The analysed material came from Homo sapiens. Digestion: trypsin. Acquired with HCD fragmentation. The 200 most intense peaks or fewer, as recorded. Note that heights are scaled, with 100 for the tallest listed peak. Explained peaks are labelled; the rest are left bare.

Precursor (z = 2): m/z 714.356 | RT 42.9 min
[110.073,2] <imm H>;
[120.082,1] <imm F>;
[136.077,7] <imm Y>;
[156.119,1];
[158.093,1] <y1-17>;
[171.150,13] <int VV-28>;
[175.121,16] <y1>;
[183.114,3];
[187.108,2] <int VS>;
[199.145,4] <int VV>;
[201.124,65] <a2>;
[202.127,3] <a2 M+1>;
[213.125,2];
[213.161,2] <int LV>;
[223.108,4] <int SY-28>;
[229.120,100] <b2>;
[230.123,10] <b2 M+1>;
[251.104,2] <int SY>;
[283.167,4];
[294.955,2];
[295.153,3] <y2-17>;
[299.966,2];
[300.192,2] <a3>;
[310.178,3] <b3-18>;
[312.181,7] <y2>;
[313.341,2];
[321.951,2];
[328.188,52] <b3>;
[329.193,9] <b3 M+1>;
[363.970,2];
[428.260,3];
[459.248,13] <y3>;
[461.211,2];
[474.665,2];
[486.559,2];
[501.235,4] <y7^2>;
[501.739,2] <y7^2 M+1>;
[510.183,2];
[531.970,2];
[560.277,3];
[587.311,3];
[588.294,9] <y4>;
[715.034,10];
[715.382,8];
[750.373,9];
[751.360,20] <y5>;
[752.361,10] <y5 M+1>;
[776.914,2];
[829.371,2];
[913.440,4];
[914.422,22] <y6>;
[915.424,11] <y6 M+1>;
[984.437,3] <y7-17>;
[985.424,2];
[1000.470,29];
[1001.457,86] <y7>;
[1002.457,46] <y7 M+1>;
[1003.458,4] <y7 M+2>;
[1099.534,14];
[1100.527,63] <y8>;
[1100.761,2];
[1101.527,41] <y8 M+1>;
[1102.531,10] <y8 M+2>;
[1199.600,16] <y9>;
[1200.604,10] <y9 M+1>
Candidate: DLVVSYYQ(deam)FHR 99%
Mods: deamidation on Q8
Formula: C67H94N16O19
Cleavages seen: 9 of 10
Stretches of unproven order: D1-L2